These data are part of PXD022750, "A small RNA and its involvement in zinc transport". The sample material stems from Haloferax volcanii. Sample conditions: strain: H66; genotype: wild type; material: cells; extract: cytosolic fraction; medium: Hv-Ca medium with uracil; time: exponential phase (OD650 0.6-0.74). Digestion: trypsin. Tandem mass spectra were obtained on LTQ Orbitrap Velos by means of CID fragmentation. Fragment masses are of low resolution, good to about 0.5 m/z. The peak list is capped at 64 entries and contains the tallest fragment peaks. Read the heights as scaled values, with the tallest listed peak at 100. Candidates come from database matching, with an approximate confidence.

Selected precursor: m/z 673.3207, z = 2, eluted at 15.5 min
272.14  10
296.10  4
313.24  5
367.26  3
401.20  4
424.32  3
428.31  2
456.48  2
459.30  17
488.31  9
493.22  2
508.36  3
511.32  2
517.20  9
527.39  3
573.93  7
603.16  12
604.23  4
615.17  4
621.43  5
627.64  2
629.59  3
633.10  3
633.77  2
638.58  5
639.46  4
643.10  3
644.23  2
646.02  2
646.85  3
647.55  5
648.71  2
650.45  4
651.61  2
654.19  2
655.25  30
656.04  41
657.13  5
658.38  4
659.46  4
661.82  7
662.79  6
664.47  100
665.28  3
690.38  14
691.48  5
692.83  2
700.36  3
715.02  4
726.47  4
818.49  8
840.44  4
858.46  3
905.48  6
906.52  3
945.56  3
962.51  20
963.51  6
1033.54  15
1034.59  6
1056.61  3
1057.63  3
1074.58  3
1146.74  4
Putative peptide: QAIAGSQSN(deam)SEPR - high, 99%
PTMs: deamidation on N9
Formula: C53H88N18O23
Share of listed intensity explained: 55%
Bond coverage: 9 of 12
Protein: DUF4013 domain-containing protein (JK351_16215, A0A8T5CSR8)
Position in protein: 216-228
Taxon: Haloferax volcanii
Measured neutral mass: 1344.627 Da
Marked peaks: y2 = 272.14; b3 = 313.24; b4-17 = 367.26; y3 = 401.20; b5-17 = 424.32; y4 = 488.31; b6-17 = 511.32; y10(2+) = 517.20; y5 = 603.16; y5 13C = 604.23; prec-18(2+) = 664.47; y6 = 690.38; y6 13C = 691.48; b8-17 = 726.47; y7 = 818.49; b9-18 = 840.44; b9 = 858.46; y8 = 905.48; y8 13C = 906.52; b10 = 945.56; y9 = 962.51; y9 13C = 963.51; y10 = 1033.54; y10 13C = 1034.59; b11-18 = 1056.61; b11 = 1074.58